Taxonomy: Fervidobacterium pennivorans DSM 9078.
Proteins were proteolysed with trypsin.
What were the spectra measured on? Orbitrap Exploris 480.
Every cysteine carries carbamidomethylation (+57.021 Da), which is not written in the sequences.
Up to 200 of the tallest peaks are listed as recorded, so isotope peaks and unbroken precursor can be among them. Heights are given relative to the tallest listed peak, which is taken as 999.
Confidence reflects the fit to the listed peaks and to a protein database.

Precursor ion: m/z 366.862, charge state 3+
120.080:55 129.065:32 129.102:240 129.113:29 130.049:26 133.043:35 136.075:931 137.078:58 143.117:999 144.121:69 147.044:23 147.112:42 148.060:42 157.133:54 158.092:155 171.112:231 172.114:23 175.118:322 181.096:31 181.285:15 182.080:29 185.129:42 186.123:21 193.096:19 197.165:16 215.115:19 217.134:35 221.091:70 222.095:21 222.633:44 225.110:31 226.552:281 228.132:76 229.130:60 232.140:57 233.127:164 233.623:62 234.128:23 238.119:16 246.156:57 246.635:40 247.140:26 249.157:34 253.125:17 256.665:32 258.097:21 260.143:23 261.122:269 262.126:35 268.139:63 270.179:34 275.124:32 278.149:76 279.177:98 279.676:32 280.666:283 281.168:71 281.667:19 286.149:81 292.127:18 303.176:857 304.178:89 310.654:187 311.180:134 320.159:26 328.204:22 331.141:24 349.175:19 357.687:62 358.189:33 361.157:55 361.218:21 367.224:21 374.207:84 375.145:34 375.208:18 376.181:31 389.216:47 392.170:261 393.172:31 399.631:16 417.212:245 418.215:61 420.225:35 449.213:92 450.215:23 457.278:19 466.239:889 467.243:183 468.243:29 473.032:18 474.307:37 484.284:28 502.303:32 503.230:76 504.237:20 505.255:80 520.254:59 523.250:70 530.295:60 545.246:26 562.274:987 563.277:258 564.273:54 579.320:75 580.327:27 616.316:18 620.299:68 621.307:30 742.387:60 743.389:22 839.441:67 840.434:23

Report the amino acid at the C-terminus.
R, arginine.

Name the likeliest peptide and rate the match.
{"MKPYIYGAR": "99%"}

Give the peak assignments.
{"136.075": "Y immonium", "466.239": "y(4)", "303.176": "y(3)", "175.118": "y(1)", "467.243": "y(4) isotope", "158.092": "y(1)-NH3", "449.213": "y(4)-NH3", "304.178": "y(3) isotope", "374.207": "int(PYI)", "286.149": "y(3)-NH3", "503.230": "b(4)-NH3", "579.320": "y(5)", "839.441": "y(7)", "233.623": "y(4) 2+", "229.130": "y(2)-NH3", "742.387": "y(6)", "520.254": "b(4)", "137.078": "Y immonium isotope", "246.156": "y(2)", "389.216": "int(KPY)", "420.225": "y(7) 2+", "502.303": "int(KPYI)", "225.110": "y(4)-NH3 2+", "468.243": "y(4) 2nd isotope", "129.113": "R immonium", "580.327": "y(5) isotope", "450.215": "y(4)-NH3 isotope", "260.143": "b(2)", "743.389": "y(6) isotope", "504.237": "b(4)-NH3 isotope", "292.127": "int(YGA)", "616.316": "b(5)-NH3", "375.208": "int(PYI) isotope"}

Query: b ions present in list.
b2 and b4.

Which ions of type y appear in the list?
y1, y2, y3, y4, y5, y6 and y7.

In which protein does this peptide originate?
Small ribosomal subunit protein uS2 (rpsB, H9UEI6), residues 27 to 35.